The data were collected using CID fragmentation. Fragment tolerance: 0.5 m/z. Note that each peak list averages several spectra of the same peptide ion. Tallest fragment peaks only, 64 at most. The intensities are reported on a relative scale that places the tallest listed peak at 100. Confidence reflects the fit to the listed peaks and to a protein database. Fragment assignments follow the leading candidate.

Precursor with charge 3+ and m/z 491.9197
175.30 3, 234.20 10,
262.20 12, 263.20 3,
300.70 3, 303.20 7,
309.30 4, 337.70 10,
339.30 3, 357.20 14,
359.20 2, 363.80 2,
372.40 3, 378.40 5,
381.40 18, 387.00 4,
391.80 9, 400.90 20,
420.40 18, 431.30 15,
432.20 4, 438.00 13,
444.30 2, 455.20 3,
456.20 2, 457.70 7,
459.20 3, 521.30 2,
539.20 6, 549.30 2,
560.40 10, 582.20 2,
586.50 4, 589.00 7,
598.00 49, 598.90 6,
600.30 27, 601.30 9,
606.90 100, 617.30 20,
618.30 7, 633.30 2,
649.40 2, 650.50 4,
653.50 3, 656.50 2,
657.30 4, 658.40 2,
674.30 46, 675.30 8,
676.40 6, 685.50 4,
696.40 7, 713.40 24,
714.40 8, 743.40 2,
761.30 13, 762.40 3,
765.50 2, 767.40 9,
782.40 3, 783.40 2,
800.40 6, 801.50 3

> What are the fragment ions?
303.20,y2
431.30,y3
560.40,y4
617.30,y5
674.30,y6
337.70,y6^2
761.30,y7
381.40,y7^2
438.00,y8^2
606.90,y11^2
262.20,b2
359.20,b3
600.30,b5
713.40,b6
357.20,b6^2
800.40,b7
400.90,b7^2
457.70,b9^2
598.00,y11-H2O^2
455.20,b4-NH3
782.40,b7-H2O
391.80,b7-H2O^2
420.40,b8-H2O^2
234.20,a2
432.20,y3 M+1
601.30,b5 M+1
618.30,y5 M+1
675.30,y6 M+1
714.40,b6 M+1
762.40,y7 M+1
801.50,b7 M+1

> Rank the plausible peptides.
1. NFPIQLSGGEQQR | very strong, 99%

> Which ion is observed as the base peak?
The ion observed at m/z 606.90 is y11^2. It represents the last 11 residues (PIQLSGGEQQR), charge 2+.